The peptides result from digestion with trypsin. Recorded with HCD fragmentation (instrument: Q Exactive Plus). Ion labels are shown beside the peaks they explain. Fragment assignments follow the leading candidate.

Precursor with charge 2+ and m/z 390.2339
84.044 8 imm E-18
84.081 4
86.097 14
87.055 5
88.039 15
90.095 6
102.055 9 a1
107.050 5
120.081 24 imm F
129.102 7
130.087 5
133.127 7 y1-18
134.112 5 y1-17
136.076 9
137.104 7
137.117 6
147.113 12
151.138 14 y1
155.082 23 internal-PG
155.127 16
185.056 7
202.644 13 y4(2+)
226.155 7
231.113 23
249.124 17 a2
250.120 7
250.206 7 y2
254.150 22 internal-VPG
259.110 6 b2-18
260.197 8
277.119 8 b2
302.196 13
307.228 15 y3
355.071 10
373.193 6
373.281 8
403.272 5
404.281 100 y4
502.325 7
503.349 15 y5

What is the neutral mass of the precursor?
By the relation M = (m/z − 1.00728) × 2, M is 778.453 Da.

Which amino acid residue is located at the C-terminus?
Lysine (K).

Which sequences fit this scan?
1) EFVPGVK[Label:2H(4)] | 0.99